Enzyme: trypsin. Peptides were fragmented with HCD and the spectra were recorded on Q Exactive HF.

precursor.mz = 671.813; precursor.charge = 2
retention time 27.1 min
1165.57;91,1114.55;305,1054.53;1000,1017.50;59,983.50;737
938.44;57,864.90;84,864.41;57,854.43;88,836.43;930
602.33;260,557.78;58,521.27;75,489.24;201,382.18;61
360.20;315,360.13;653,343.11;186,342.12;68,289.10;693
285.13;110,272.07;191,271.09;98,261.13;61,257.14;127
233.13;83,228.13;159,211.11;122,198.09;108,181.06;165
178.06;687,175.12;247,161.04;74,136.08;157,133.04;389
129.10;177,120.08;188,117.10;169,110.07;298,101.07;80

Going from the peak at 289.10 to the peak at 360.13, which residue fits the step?
Measured gap 71.03 versus residue mass 71.04: a match to alanine (A).

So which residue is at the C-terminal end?
Arginine (R).

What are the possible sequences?
C[Carbamidomethyl]QAFYALEGQR
Confidence: 99%

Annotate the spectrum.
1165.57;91 y10-17,1114.55;305 none,1054.53;1000 y9,1017.50;59 none,983.50;737 y8
938.44;57 none,864.90;84 none,864.41;57 none,854.43;88 none,836.43;930 y7
602.33;260 y5,557.78;58 none,521.27;75 none,489.24;201 y4,382.18;61 int AFY
360.20;315 y3,360.13;653 b3,343.11;186 b3-17,342.12;68 b3-18,289.10;693 b2
285.13;110 none,272.07;191 b2-17,271.09;98 b2-18,261.13;61 none,257.14;127 none
233.13;83 none,228.13;159 none,211.11;122 none,198.09;108 none,181.06;165 none
178.06;687 none,175.12;247 y1,161.04;74 none,136.08;157 immonium Y,133.04;389 a1
129.10;177 none,120.08;188 immonium F,117.10;169 none,110.07;298 none,101.07;80 immonium Q

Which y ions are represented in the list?
y1, y3, y4, y5, y7, y8 and y9.